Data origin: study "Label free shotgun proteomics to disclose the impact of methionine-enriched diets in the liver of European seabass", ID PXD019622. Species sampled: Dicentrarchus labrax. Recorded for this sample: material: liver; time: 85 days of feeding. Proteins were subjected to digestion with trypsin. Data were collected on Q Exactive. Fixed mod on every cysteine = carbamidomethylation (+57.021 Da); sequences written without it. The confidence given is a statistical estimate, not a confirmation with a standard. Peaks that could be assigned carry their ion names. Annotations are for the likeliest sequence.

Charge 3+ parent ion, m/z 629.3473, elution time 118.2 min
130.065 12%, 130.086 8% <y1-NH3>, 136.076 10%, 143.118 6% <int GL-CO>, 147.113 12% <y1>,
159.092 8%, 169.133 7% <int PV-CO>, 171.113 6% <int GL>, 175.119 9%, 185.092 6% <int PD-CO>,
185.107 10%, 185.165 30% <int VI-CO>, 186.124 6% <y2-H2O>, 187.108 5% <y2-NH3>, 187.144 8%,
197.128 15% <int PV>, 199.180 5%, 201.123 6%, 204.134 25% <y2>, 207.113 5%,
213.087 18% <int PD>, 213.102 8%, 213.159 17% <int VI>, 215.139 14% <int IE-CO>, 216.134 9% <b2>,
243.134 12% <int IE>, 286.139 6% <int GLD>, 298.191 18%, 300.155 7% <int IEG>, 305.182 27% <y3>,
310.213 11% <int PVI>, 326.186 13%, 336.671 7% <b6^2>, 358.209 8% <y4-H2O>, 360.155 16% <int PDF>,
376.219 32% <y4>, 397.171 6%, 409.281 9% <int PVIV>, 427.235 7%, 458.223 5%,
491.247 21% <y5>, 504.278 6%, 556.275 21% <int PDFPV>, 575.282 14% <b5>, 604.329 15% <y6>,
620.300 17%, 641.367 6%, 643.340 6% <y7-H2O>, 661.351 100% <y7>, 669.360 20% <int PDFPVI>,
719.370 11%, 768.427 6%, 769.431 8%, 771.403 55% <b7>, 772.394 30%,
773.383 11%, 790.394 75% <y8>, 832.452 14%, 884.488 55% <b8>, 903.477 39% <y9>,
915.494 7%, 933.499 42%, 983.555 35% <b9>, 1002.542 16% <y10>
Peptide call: SKPDFPVIVIEGLDATGK - 99%
Precursor error: +0.2 ppm
Explained intensity: 73%
Bonds covered: 14 of 17
Protein: UMP-CMP kinase 2, mitochondrial (cmpk2, A0A8C4NXA0)
Protein positions: 219-236